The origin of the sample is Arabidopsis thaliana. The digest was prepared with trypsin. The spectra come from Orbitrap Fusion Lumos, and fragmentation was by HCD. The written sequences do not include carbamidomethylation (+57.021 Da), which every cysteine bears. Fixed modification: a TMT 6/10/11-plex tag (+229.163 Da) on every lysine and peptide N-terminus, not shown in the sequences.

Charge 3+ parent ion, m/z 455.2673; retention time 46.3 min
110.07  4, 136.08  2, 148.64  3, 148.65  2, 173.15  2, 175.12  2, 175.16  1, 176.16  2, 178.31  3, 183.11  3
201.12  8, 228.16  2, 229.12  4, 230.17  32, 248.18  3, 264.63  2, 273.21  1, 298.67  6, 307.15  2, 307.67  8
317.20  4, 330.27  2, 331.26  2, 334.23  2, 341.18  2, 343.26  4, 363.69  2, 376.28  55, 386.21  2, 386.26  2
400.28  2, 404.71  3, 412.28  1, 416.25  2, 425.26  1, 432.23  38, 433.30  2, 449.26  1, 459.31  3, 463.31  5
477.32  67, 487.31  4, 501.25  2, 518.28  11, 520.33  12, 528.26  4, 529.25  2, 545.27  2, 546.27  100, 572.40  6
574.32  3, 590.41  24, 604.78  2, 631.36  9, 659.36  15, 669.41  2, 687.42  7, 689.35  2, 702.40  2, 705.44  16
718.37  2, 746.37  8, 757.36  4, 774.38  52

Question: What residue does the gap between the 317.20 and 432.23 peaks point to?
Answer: Delta = 115.03; match: aspartate (D) (residue mass 115.03).

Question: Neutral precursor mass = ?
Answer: 1362.780 Da = 3 × (m/z − 1.00728).

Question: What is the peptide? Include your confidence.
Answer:
1. SDNIDLTK, secure, 99%

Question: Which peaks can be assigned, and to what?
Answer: internal ID-CO = 201.12; internal ID = 229.12; cleaved tag = 230.17; b1 = 317.20; y1 = 376.28; b2 = 432.23; y2-H2O = 459.31; y2 = 477.32; a3 = 518.28; b3-H2O = 528.26; b3-NH3 = 529.25; b3 = 546.27; y3-H2O = 572.40; y3 = 590.41; a4 = 631.36; b4 = 659.36; y4-H2O = 687.42; y4 = 705.44; b5-NH3 = 757.36; b5 = 774.38

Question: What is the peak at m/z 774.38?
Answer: m/z 774.38 corresponds to b5, i.e. the first 5 residues (SDNID), charge 1+.

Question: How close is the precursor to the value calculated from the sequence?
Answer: Compared with the calculated m/z (455.2660), the error amounts to +3.0 ppm.

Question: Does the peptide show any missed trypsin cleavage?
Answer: There are none.